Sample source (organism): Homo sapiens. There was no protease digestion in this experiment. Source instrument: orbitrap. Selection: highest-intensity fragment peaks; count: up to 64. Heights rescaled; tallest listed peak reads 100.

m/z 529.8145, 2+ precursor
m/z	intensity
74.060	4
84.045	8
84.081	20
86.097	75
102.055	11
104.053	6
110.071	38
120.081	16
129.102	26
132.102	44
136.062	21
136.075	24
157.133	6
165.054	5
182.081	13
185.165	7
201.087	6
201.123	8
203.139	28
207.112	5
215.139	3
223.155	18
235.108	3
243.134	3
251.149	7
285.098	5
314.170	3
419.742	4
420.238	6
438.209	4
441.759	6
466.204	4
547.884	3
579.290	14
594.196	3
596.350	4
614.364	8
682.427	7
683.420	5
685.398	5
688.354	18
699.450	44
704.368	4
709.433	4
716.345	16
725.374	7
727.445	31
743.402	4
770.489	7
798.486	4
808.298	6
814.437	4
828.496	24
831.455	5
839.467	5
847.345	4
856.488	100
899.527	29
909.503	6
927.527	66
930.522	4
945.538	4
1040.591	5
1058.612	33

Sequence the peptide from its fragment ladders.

The neutral mass is 1057.614 Da for the 2+ precursor at m/z 529.8145.

y-ion series, C-terminus onward, starting at 19.018 (water plus a proton):
y1 132.102: +113.084 = L/I
y2 203.139: +71.037 = A
y? 831.455: +628.316 = an unassigned stretch
y? 930.522: +99.067 = V
Taking the last y ion from MH+ leaves 128.10 = K

Beginning at a proton (1.007), read the b ions from the N-terminus:
b? 614.364: +613.357 = an unassigned stretch
b? 727.445: +113.081 = L/I
b? 856.488: +129.043 = E
b? 927.527: +71.039 = A
Remainder from the last b ion to MH+ minus water: 113.08 = L/I

The complement of y 831.455 lies 386.19 from b 614.364: an unassigned stretch

From these steps alone: KV{386.19}LEAL. Mass does not tell L from I, so L stands for either.

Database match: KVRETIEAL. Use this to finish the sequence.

RET accounts for the 386.19 gap (calc. 386.191).
Its calculated mass is 1057.613 Da, and the precursor gives 1057.614.

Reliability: 99%
Labelled peaks:
m/z 132.102: y1
m/z 203.139: y2
m/z 831.455: y7
m/z 930.522: y8
m/z 614.364: b5
m/z 727.445: b6
m/z 856.488: b7
m/z 927.527: b8
m/z 314.170: y3-H2O
m/z 596.350: b5-H2O
m/z 709.433: b6-H2O
m/z 839.467: b7-NH3
m/z 419.742: b7-H2O(2+)
m/z 420.238: b7-NH3(2+)
m/z 699.450: a6
m/z 828.496: a7
m/z 899.527: a8
m/z 1058.612: prec
m/z 201.087: int EA
m/z 215.139: int TI
m/z 243.134: int IE
m/z 74.060: imm. T
m/z 84.045: imm. E-H2O
m/z 84.081: imm. K-NH3
m/z 86.097: imm. L/I
m/z 102.055: imm. E